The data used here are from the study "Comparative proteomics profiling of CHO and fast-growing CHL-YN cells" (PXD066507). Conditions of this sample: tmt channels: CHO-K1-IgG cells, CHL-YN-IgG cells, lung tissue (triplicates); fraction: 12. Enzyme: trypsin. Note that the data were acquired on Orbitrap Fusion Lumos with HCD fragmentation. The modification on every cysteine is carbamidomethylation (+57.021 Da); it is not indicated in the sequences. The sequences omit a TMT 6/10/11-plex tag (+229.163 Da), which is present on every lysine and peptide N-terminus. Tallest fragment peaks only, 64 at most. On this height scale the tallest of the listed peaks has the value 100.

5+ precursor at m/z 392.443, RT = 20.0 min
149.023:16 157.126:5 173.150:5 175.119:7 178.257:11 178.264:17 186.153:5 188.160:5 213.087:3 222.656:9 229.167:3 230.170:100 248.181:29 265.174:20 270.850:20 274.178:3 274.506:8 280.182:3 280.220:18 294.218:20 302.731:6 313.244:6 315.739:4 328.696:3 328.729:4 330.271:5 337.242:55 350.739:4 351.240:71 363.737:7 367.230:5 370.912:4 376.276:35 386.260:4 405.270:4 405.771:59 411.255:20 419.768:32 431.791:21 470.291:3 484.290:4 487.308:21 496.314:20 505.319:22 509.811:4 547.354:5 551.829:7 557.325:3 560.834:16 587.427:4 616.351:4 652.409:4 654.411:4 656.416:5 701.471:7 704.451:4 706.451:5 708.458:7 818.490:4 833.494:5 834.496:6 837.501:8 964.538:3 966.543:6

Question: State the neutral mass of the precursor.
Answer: The value is 1957.179 Da, the product of (m/z − 1.00728) and 5.

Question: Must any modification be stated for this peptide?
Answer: None.

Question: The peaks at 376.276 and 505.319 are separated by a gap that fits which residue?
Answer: Here the gap is 129.043, a match for glutamate (E) with its residue mass of 129.043.

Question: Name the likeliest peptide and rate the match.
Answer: KNHEEKEK
Confidence in the match: 99%

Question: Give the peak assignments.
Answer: whole tag = 230.170 | b2++ = 351.240 | y1 = 376.276 | b3++ = 419.768 | y2 = 505.319 | y2-H2O = 487.308 | y3++ = 431.791 | b1++ = 294.218 | b3-NH3++ = 411.255 | y4++ = 496.314 | y5++ = 560.834 | b2 = 701.471 | y5-H2O++ = 551.829 | b1 = 587.427 | b4++ = 484.290 | internal-EEK = 616.351 | b3+++ = 280.182

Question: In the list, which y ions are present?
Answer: y1, y2, y3, y4 and y5.

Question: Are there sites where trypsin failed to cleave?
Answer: 2; cleavage was missed after K1 and K6.

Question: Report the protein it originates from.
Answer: Dual E2 ubiquitin-conjugating enzyme/E3 ubiquitin-protein ligase BIRC6 (Birc6, A0A9J7GBH6), residues 3908 to 3915 (other genes whose proteins hold it: 1).

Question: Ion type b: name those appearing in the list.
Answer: b1, b2, b3 and b4.